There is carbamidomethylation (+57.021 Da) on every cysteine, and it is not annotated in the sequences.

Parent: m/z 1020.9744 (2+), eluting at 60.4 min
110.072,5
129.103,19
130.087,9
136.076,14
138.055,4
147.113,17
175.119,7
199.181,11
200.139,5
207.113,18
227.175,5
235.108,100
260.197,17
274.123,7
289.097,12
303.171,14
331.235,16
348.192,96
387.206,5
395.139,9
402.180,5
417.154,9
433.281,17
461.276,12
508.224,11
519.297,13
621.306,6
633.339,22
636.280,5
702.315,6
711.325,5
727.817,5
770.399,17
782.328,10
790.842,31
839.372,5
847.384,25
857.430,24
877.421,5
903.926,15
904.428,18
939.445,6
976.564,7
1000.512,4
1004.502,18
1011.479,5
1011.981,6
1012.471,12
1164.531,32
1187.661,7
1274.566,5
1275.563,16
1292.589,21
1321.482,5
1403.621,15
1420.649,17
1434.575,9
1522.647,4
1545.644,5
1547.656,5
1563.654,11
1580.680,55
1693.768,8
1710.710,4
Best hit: YALICQQCFSHNGMALK
ID confidence: 99%
Close rivals: nothing close
Modified residues: only the fixed ones; Elemental formula: C88H137N25O25S3; Precursor mass error: -1.8 ppm; Explained intensity: 88%; Bond coverage: 15 of 16; Protein match: Endoplasmic reticulum junction formation protein lunapark (LNPK, Q9C0E8); Residues: 272-288; Organism: Homo sapiens; Order not fixed by the main ion series: G13-M14
Fragment ions: 110.072 = imm. H | 129.103 = y1-H2O | 130.087 = y1-NH3 | 136.076 = imm. Y | 147.113 = y1 | 199.181 = internal LI-CO | 207.113 = a2 | 227.175 = internal LI | 235.108 = b2 | 260.197 = y2 | 274.123 = internal IC | 289.097 = internal CQ | 331.235 = y3 | 348.192 = b3 | 387.206 = internal LIC | 395.139 = internal CFS | 402.180 = internal ICQ | 417.154 = internal CQQ | 433.281 = a4 | 461.276 = b4 | 519.297 = y5 | 621.306 = b5 | 633.339 = y6 | 702.315 = y12-NH3(2+) | 770.399 = y7 | 782.328 = y13-NH3(2+) | 790.842 = y13(2+) | 847.384 = y14(2+) | 857.430 = y8 | 877.421 = b7 | 903.926 = y15(2+) | 904.428 = y15(2+) 13C | 939.445 = y16(2+) | 1004.502 = y9 | 1011.981 = p-H2O(2+) | 1012.471 = p-NH3(2+) | 1164.531 = y10 | 1275.563 = y11-NH3 | 1292.589 = y11 | 1403.621 = y12-NH3 | 1420.649 = y12 | 1522.647 = b12 | 1563.654 = y13-NH3 | 1580.680 = y13 | 1693.768 = y14 | 1710.710 = b14

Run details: The sample was sourced from Homo sapiens. The sample: material: bladder tissue; method: LC-MS/MS, Q Exactive HF. Digest: trypsin. Which fragmentation method? HCD.